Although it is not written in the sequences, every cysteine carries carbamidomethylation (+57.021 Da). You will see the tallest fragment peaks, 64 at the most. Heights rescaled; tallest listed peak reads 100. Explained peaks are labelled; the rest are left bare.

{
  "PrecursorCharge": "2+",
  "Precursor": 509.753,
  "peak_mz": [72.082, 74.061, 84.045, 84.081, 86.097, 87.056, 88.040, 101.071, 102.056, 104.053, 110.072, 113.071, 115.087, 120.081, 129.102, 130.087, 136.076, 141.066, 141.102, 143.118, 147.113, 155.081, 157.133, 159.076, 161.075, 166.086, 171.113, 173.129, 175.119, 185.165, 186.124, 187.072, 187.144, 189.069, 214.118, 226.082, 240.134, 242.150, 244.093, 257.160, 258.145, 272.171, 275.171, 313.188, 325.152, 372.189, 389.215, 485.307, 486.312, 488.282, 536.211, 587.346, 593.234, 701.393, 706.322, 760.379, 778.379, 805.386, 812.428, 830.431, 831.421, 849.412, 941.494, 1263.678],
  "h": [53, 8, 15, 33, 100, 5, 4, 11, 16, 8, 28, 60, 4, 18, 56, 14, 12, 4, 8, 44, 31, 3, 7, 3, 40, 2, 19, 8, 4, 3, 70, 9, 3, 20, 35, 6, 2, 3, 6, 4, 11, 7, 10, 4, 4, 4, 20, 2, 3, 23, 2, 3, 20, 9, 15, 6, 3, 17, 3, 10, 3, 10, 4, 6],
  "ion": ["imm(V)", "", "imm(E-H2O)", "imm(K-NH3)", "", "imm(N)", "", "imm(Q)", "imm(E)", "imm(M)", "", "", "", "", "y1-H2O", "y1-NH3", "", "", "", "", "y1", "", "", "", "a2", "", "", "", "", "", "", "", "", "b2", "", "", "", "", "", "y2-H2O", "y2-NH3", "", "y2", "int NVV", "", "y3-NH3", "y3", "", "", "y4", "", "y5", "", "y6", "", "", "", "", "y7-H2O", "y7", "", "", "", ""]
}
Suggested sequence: GMENVVNQK (99%)
Mods: none; Calculated monoisotopic mass: 1017.4913 Da; Share of listed intensity explained: 41%; Cleavages seen: 7 of 8; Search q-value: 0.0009; Protein match: Secretogranin-2 (Scg2, Q03517); Protein positions: 443-451; Protein's organism: Mus musculus; Observed mass: 1017.491 Da; Specificity: one end was not made by the enzyme

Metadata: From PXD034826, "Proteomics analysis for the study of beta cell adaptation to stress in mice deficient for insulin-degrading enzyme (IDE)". Source species: Mus musculus. Proteolysis: trypsin. Spectra were acquired on timsTOF. The software merged each recognised isotope cluster into one peak at charge 1.